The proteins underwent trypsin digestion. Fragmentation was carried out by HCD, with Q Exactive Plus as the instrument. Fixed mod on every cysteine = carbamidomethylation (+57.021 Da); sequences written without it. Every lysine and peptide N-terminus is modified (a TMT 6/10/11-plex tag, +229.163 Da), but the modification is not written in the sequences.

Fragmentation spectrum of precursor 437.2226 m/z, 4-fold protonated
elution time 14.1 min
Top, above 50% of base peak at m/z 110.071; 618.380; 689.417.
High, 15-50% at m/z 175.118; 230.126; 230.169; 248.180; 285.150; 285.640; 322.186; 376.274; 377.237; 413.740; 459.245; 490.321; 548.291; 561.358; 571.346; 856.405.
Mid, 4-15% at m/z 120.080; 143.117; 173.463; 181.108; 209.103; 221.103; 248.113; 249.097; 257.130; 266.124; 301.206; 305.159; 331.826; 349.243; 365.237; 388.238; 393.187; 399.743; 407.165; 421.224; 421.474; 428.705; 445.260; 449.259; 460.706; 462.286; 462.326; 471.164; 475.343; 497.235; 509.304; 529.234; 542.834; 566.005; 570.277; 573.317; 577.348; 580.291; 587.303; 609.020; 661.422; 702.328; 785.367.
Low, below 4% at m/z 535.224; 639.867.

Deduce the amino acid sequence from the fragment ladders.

Converting the precursor at m/z 437.2226 (4+) to neutral mass gives 1744.861 Da.

From a start of water plus a proton (19.018), the y ions read from the C-terminal end:
y1 175.118: +156.100 = R
y2 322.186: +147.068 = F
y3 459.245: +137.059 = H
y4 587.303: +128.058 = Q
y5 702.328: +115.025 = D
How far from the last y ion to MH+? 1043.54 = a gap, not read here

b ladder from the N-terminus, baseline proton = 1.007:
b1 377.237: +376.230 = F with the terminal +229.16
b2 490.321: +113.084 = L/I
b3 561.358: +71.037 = A
b4 618.380: +57.022 = G
b5 689.417: +71.037 = A

The complement of y 702.328 lies 355.13 from b 689.417: a gap, not read here

So far the sequence reads FLAGA(355.13 Da)DQHFR, with masses in place of the unread parts. L stands for leucine or isoleucine, which have the same mass.

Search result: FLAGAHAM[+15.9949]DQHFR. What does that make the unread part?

Gap 355.13 -> HAM[+15.9949] (355.131)
Whole peptide: calculated 1744.867 Da, measured 1744.861.

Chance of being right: 99%
Annotation:
- 175.118: y1
- 322.186: y2
- 459.245: y3
- 230.126: y3(2+)
- 587.303: y4
- 702.328: y5
- 460.706: y7(2+)
- 529.234: y8(2+)
- 377.237: b1
- 490.321: b2
- 561.358: b3
- 618.380: b4
- 689.417: b5
- 413.740: b6(2+)
- 449.259: b7(2+)
- 580.291: b9(2+)
- 305.159: y2-17
- 570.277: y4-17
- 285.640: y4-17(2+)
- 785.367: y6-64
- 856.405: y7-64
- 428.705: y7-64(2+)
- 497.235: y8-64(2+)
- 349.243: a1
- 462.326: a2
- 661.422: a5
- 421.224: prec-64(4+)
- 181.108: internal AH-28
- 209.103: internal AH
- 266.124: internal QH
- 471.164: internal HAM[+15.9949]D
- 110.071: H immonium
- 120.080: F immonium
- 230.169: intact tag
- 421.474: prec-64(4+)+i